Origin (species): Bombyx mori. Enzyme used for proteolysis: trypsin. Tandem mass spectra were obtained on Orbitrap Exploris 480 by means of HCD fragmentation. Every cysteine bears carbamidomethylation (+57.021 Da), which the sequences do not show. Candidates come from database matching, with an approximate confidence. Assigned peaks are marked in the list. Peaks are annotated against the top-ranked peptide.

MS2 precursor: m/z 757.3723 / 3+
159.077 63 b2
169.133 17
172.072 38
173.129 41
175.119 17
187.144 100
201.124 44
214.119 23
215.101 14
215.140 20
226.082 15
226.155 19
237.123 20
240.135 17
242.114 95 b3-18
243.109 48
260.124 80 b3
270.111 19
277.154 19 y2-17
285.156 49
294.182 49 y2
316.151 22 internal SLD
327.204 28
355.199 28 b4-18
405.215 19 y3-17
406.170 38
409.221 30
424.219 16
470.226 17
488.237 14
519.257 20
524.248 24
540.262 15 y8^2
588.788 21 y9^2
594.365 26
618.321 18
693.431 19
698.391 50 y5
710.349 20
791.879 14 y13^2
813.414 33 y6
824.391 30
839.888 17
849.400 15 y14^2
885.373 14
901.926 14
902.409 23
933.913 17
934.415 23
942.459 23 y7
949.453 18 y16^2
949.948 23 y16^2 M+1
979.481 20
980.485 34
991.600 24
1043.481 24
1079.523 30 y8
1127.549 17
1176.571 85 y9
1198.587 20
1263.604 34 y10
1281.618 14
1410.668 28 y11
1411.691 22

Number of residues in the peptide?
20 residues in total.

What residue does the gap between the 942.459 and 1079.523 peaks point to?
The difference is 137.064, which corresponds to histidine (H), residue mass 137.059.

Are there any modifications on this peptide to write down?
Yes. Reportable: deamidation on N15.

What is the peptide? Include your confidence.
SATISLDTAFSPHEN(deam)YLQFK 98%

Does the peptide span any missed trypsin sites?
No, none.